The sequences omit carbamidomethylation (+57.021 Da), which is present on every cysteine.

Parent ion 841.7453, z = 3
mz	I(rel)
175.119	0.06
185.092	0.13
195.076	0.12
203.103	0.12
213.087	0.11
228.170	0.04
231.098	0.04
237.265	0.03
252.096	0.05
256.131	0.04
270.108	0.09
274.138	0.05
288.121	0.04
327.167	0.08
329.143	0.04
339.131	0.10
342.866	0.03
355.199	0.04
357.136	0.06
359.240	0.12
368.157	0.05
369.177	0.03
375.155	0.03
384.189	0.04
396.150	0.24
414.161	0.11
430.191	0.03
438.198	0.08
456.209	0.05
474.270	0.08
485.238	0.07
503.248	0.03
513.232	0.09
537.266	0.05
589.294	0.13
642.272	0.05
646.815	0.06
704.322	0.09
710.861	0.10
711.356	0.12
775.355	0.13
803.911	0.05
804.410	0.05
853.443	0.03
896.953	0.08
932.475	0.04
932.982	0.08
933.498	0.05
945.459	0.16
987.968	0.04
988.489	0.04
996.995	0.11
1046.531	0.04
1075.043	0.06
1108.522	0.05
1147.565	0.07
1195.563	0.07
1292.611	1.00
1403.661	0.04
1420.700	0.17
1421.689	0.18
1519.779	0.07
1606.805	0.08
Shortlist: {"ETGSGVEASVSVKPSYGLADDDIAR": 0.99}
Modifications: none; Molecular formula: C106H171N29O42; Calculated mass: 2522.2136 Da; Precursor error: +0.2 ppm; Intensity explained: 70%; Backbone bonds with an ion: 21 of 24; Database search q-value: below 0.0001; Organism: Cupriavidus metallidurans; Precursor neutral mass: 2522.214 Da; Stretches of unproven order: E1-T2, G17-L18, I23-A24
Marked peaks: 175.119 (y1+), 359.240 (y3+), 474.270 (y4+), 589.294 (y5+), 704.322 (y6+), 775.355 (y7+), 945.459 (y9+), 1108.522 (y10+), 1195.563 (y11+), 1292.611 (y12+), 646.815 (y12++), 1420.700 (y13+), 710.861 (y13++), 1519.779 (y14+), 1606.805 (y15+), 803.911 (y15++), 853.443 (y16++), 896.953 (y17++), 932.475 (y18++), 996.995 (y19++), 1046.531 (y20++), 1075.043 (y21++), 231.098 (b2+), 288.121 (b3+), 375.155 (b4+), 988.489 (y19-NH3++), 213.087 (b2-H2O+), 270.108 (b3-H2O+), 357.136 (b4-H2O+), 414.161 (b5-H2O+), 513.232 (b6-H2O+), 642.272 (b7-H2O+), 203.103 (a2+), 185.092 (int(PS)), 228.170 (int(VK)), 256.131 (int(SVS-H2O)), 274.138 (int(SVS)), 804.410 (y15++ M+1), 932.982 (y18++ M+1)

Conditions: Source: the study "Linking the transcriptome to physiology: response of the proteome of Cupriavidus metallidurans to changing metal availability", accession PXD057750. This one is from Cupriavidus metallidurans CH34. Sample details: medium: Tris-buffered mineral salt medium with sodium gluconate. Enzymatic digestion was performed using trypsin. The instrument was Orbitrap Exploris 480, and the fragmentation method was HCD.